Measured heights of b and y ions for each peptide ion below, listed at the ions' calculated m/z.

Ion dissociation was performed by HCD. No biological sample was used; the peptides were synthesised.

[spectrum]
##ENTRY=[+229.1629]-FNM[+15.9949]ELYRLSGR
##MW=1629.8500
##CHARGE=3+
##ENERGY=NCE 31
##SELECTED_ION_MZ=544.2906
mz & relative abundance & assignment \\
175.12 & 44.0 & y1 \\
216.63 & 1.0 & y4 2+ \\
232.14 & 12.0 & y2 \\
294.68 & 6.0 & y5 2+ \\
319.17 & 34.0 & y3 \\
376.21 & 10.0 & y6 2+ \\
377.24 & 26.0 & b1 \\
432.26 & 68.0 & y4 \\
432.76 & 100.0 & y7 2+ \\
491.28 & 68.0 & b2 \\
497.28 & 25.0 & y8 2+ \\

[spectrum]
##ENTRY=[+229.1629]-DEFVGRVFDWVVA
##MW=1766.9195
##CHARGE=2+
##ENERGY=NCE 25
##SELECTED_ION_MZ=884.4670
mz & relative abundance & assignment \\
345.20 & 15.4 & b1 \\
647.84 & 100.0 & b9 2+ \\
740.87 & 23.1 & b10 2+ \\
790.41 & 76.9 & b11 2+ \\
839.94 & 92.3 & b12 2+ \\

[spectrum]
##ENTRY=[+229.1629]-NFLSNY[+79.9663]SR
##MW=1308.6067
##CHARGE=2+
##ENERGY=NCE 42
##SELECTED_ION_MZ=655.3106
mz & relative abundance & assignment \\
175.12 & 80.0 & y1 \\
262.15 & 18.0 & y2 \\
344.21 & 100.0 & b1 \\
491.28 & 91.0 & b2 \\
505.18 & 11.0 & y3 \\
604.37 & 50.0 & b3 \\
619.22 & 10.0 & y4 \\
691.40 & 28.0 & b4 \\
706.26 & 30.0 & y5 \\
805.44 & 34.0 & b5 \\
819.34 & 16.0 & y6 \\
966.41 & 14.0 & y7 \\
1048.47 & 2.0 & b6 \\

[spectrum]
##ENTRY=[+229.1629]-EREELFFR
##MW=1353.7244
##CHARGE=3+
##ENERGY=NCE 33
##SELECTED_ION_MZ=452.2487
mz & relative abundance & assignment \\
175.12 & 70.0 & y1 \\
235.13 & 7.0 & y3 2+ \\
258.16 & 27.0 & b2 2+ \\
291.67 & 2.0 & y4 2+ \\
322.19 & 39.0 & y2 \\
322.68 & 15.0 & b3 2+ \\
359.21 & 16.0 & b1 \\
387.20 & 69.0 & b4 2+ \\
443.75 & 51.0 & b5 2+ \\
469.26 & 100.0 & y3 \\
498.77 & 20.0 & y7 2+ \\
517.28 & 86.0 & b6 2+ \\
582.34 & 62.0 & y4 \\
590.81 & 40.0 & b7 2+ \\
711.38 & 25.0 & y5 \\
773.40 & 4.0 & b4 \\
840.43 & 17.0 & y6 \\
886.48 & 8.0 & b5 \\
1033.55 & 7.0 & b6 \\

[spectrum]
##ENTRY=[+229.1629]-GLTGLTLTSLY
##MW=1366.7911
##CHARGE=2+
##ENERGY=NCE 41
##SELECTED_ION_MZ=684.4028
mz & relative abundance & assignment \\
182.08 & 7.0 & y1 \\
287.19 & 4.0 & b1 \\
295.17 & 4.0 & y2 \\
400.28 & 11.0 & b2 \\
501.32 & 14.0 & b3 \\
558.34 & 58.0 & b4 \\
671.43 & 78.0 & b5 \\
772.48 & 100.0 & b6 \\
885.56 & 12.0 & b7 \\
986.61 & 5.0 & b8 \\

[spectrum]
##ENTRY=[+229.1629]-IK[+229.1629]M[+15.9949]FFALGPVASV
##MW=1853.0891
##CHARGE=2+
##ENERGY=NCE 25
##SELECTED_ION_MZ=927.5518
mz & relative abundance & assignment \\
205.12 & 1.0 & y2 \\
276.16 & 3.0 & y3 \\
343.25 & 3.0 & b1 \\
472.28 & 15.0 & y5 \\
529.30 & 18.0 & y6 \\
606.86 & 11.0 & b6 2+ \\
642.38 & 6.0 & y7 \\
663.41 & 29.0 & b7 2+ \\
691.92 & 30.0 & b8 2+ \\
700.51 & 2.0 & b2 \\
713.42 & 3.0 & y8 \\
740.44 & 4.0 & b9 2+ \\
789.98 & 79.0 & b10 2+ \\
825.50 & 100.0 & b11 2+ \\
869.01 & 51.0 & b12 2+ \\
994.62 & 2.0 & b4 \\
1141.68 & 5.0 & b5 \\
1212.72 & 8.0 & b6 \\
1325.81 & 16.0 & b7 \\
1382.83 & 12.0 & b8 \\

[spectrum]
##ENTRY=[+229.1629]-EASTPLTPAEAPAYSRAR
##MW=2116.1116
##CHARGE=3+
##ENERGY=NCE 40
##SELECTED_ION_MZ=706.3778
mz & relative abundance & assignment \\
175.12 & 11.0 & y1 \\
246.16 & 4.0 & y2 \\
326.68 & 2.0 & y5 2+ \\
359.21 & 17.0 & b1 \\
402.26 & 4.0 & y3 \\
410.72 & 19.0 & y7 2+ \\
430.25 & 16.0 & b2 \\
446.24 & 18.0 & y8 2+ \\
489.29 & 8.0 & y4 \\
510.76 & 2.0 & y9 2+ \\
517.28 & 30.0 & b3 \\
546.28 & 2.0 & y10 2+ \\
594.81 & 16.0 & y11 2+ \\
618.33 & 100.0 & b4 \\
645.33 & 3.0 & y12 2+ \\
652.35 & 3.0 & y5 \\
715.38 & 3.0 & b5 \\
723.39 & 4.0 & y6 \\
750.40 & 4.0 & y14 2+ \\
820.44 & 21.0 & y7 \\
828.47 & 29.0 & b6 \\
879.96 & 1.0 & y17 2+ \\
891.48 & 10.0 & y8 \\
929.51 & 15.0 & b7 \\
936.49 & 2.0 & b16 2+ \\
972.01 & 1.0 & b17 2+ \\
1020.52 & 5.0 & y9 \\
1091.56 & 5.0 & y10 \\
1188.61 & 16.0 & y11 \\
1289.66 & 1.0 & y12 \\
1499.80 & 1.0 & y14 \\

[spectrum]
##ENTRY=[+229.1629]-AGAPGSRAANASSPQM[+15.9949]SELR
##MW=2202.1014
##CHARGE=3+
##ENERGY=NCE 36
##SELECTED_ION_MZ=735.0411
mz & relative abundance & assignment \\
175.12 & 58.3 & y1 \\
288.20 & 100.0 & y2 \\
301.21 & 25.0 & b1 \\
358.23 & 16.7 & b2 \\
413.74 & 25.0 & b7 2+ \\
417.25 & 8.3 & y3 \\
429.27 & 66.7 & b3 \\
504.28 & 8.3 & y4 \\
541.80 & 16.7 & b10 2+ \\
577.32 & 8.3 & b11 2+ \\
583.34 & 8.3 & b5 \\
620.83 & 25.0 & b12 2+ \\
664.35 & 66.7 & b13 2+ \\
670.37 & 8.3 & b6 \\
776.91 & 41.7 & b15 2+ \\
876.42 & 16.7 & y7 \\
951.96 & 8.3 & y19 2+ \\
958.46 & 16.7 & b18 2+ \\
1015.00 & 8.3 & b19 2+ \\
1050.49 & 8.3 & y9 \\

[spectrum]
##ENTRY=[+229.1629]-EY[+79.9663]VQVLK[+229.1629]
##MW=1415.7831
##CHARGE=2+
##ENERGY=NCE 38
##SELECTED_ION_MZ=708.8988
mz & relative abundance & assignment \\
359.21 & 31.0 & b1 \\
376.28 & 100.0 & y1 \\
489.36 & 47.0 & y2 \\
588.43 & 19.0 & y3 \\
602.24 & 24.0 & b2 \\
701.31 & 20.0 & b3 \\
716.49 & 18.0 & y4 \\
815.56 & 8.0 & y5 \\
829.37 & 35.0 & b4 \\
928.44 & 26.0 & b5 \\
1041.52 & 24.0 & b6 \\

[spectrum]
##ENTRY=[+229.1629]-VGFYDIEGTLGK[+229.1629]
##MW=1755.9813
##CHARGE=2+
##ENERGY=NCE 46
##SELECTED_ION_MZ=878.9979
mz & relative abundance & assignment \\
329.24 & 75.0 & b1 \\
376.28 & 32.0 & y1 \\
386.26 & 88.0 & b2 \\
433.30 & 55.0 & y2 \\
533.33 & 49.0 & b3 \\
546.38 & 23.0 & y3 \\
647.43 & 8.0 & y4 \\
696.39 & 15.0 & b4 \\
704.45 & 19.0 & y5 \\
811.42 & 100.0 & b5 \\
833.49 & 8.0 & y6 \\
924.50 & 7.0 & b6 \\
946.58 & 5.0 & y7 \\
1053.55 & 7.0 & b7 \\
1061.60 & 2.0 & y8 \\
1110.57 & 5.0 & b8 \\
1211.61 & 1.0 & b9 \\